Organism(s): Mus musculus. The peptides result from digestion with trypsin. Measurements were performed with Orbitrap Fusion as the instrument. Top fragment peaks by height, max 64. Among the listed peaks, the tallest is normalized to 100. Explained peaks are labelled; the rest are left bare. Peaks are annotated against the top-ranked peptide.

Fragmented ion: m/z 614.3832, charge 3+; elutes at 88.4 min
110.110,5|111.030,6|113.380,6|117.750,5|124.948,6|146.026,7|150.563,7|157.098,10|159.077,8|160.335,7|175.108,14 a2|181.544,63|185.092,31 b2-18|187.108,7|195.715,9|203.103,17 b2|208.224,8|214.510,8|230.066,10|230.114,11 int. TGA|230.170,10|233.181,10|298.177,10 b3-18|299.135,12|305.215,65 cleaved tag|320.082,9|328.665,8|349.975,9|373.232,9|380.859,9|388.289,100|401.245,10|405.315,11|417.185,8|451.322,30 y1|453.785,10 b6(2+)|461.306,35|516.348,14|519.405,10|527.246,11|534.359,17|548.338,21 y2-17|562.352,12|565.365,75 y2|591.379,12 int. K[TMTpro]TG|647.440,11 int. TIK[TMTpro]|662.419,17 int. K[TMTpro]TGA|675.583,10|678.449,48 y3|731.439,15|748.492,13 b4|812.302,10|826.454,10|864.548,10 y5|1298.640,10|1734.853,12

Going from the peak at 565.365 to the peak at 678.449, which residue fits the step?
Gap 113.084: leucine or isoleucine (L/I), residue mass 113.084.

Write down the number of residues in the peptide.
Its length is 12 residues.

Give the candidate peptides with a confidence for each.
1. TTIK[TMTpro]TGASVLNK[TMTpro]	99%

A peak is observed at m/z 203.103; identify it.
The peak at m/z 203.103 comes from b2, that is, the first 2 residues (TT), charge 1+.

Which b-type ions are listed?
b2, b4 and b6.

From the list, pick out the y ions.
y1, y2, y3 and y5.